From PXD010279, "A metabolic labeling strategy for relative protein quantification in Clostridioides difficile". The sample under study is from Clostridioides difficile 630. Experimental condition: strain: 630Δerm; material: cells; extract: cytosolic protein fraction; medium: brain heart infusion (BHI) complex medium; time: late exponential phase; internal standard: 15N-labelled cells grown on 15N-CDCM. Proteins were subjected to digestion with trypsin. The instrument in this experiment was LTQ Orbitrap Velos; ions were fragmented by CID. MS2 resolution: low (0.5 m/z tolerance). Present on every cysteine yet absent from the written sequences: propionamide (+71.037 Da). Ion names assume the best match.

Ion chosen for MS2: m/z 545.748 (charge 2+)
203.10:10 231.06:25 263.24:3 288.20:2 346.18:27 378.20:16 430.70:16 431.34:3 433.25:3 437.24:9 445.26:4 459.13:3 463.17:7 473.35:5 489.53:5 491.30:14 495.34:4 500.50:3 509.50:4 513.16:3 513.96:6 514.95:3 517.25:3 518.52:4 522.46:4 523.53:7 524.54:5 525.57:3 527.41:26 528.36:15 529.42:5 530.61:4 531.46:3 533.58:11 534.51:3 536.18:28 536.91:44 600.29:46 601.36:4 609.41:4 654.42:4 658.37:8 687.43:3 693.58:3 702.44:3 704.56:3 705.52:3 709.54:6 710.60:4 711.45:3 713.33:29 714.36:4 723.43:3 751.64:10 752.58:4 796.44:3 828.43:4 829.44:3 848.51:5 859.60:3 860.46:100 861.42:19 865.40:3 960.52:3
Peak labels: {"y3": 437.24, "y4": 600.29, "y5": 713.33, "y6": 860.46, "y6++": 430.70, "b2": 231.06, "b3": 378.20, "b4": 491.30, "b5": 654.42, "b4-H2O": 473.35, "a2": 203.10, "parent-H2O++": 536.91, "y4 13C": 601.36, "y5 13C": 714.36, "y6 13C": 861.42}
Best candidate: TEFLYM[Oxidation]DR, probability 0.99
Mods: oxidation on M6
Calculated monoisotopic mass: 1089.4801 Da
Intensity explained: 55%
Cleavages seen: 4 of 7
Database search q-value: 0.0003
Organism: Clostridioides difficile
Neutral mass: 1089.481 Da
Order not fixed by the main ion series: T1-E2, M6-R8